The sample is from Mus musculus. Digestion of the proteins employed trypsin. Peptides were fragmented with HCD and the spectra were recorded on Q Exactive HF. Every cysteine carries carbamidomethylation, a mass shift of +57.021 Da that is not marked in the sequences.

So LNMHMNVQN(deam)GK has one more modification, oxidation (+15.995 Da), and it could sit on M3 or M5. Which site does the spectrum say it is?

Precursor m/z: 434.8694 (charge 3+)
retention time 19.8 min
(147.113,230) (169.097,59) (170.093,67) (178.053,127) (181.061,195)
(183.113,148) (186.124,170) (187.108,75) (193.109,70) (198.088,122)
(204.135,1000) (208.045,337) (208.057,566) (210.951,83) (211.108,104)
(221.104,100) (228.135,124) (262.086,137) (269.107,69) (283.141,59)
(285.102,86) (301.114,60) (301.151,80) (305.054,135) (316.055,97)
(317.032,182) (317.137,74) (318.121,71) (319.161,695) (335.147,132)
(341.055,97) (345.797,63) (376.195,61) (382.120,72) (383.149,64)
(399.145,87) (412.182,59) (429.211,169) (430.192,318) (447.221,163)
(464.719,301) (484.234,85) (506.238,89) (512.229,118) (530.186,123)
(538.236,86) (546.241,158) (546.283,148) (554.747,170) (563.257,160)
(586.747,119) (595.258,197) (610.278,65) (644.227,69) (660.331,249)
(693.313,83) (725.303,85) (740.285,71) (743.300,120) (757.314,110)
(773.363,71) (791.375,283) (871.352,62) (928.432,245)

A fit to y(8)++ at 464.719, y(7) at 791.375 and y(8) at 928.432 is obtained with M3 and not with M5. M3 bears the modification, and the peptide is LNM(ox)HMNVQN(deam)GK.

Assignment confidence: high, 99%
Assigned peaks:
y(1)	147.113
y(2)-H2O	186.124
y(2)-NH3	187.108
y(2)	204.135
b(2)-NH3	211.108
b(2)	228.135
int. NM(ox)	262.086
int. HM	269.107
int. M(ox)H	285.102
int. QN(deam)G	301.114
y(3)-H2O	301.151
y(3)	319.161
int. HMN	383.149
int. NM(ox)H	399.145
y(4)-H2O	429.211
y(4)-NH3	430.192
y(4)	447.221
y(8)++	464.719
a(4)	484.234
y(9)-CH4SO++	506.238
b(4)	512.229
int. NM(ox)HM	530.186
y(9)++	538.236
y(10)-CH4SO++	563.257
y(10)-NH3++	586.747
y(10)++	595.258
y(6)	660.331
b(6)-CH4SO	693.313
b(6)-NH3	740.285
b(6)	757.314
y(7)	791.375
y(8)	928.432